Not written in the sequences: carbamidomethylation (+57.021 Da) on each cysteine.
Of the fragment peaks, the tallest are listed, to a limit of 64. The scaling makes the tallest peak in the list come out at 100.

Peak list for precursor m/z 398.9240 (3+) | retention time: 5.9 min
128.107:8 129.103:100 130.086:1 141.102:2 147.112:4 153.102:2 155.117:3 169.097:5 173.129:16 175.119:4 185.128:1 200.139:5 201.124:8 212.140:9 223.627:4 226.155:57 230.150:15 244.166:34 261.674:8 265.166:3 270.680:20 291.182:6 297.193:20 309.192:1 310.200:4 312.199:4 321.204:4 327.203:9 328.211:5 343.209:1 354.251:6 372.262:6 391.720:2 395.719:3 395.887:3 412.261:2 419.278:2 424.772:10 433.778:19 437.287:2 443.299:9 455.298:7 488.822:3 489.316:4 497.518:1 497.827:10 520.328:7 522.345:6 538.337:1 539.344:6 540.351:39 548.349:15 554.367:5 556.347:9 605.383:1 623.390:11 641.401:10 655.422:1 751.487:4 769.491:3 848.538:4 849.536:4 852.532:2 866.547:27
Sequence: VTKPKTPAKPK (confident, 99%)
Mods: none
Chemical formula: C55H99N15O14
Mass error: +0.5 ppm
Intensity explained: 86%
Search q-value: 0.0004
From protein: Histone H1.1 (H1-1, P43275)
Neutral mass: 1193.750 Da
Residues the ladder does not order: none
Fragment matches:
128.107 8 n/a
129.103 100 y1-18
130.086 1 y1-17
141.102 2 int(PA-28)
147.112 4 y1
153.102 2 n/a
155.117 3 n/a
169.097 5 int(PA)
173.129 16 a2
175.119 4 n/a
185.128 1 n/a
200.139 5 int(AK)
201.124 8 b2
212.140 9 int(TK-18)
223.627 4 n/a
226.155 57 y2-18
230.150 15 int(TK)
244.166 34 y2
261.674 8 n/a
265.166 3 n/a
270.680 20 y5^2
291.182 6 n/a
297.193 20 int(PAK)
309.192 1 int(TKP-18)
310.200 4 n/a
312.199 4 y6-18^2
321.204 4 y6^2
327.203 9 int(TKP)
328.211 5 b6^2
343.209 1 n/a
354.251 6 y3-18
372.262 6 y3
391.720 2 n/a
395.719 3 n/a
395.887 3 n/a
412.261 2 b8^2
419.278 2 n/a
424.772 10 y8-18^2
433.778 19 y8^2
437.287 2 n/a
443.299 9 y4
455.298 7 int(TKPK)
488.822 3 y9-18^2
489.316 4 y9-17^2
497.518 1 n/a
497.827 10 y9^2
520.328 7 n/a
522.345 6 n/a
538.337 1 n/a
539.344 6 y10-18^2
540.351 39 y5
548.349 15 y10^2
554.367 5 b5
556.347 9 n/a
605.383 1 n/a
623.390 11 y6-18
641.401 10 y6
655.422 1 b6
751.487 4 y7-18
769.491 3 y7
848.538 4 y8-18
849.536 4 y8-18+i
852.532 2 n/a
866.547 27 y8

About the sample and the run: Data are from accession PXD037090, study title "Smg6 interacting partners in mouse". Organism(s): Mus musculus. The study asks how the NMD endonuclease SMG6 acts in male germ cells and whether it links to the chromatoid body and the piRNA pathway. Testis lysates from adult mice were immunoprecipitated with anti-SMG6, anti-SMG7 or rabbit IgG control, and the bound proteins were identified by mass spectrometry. Sample conditions: material: testis lysate; treatment: immunoprecipitation with anti-SMG6. enzyme=trypsin. The instrument was LTQ Orbitrap Elite, and the fragmentation method was HCD.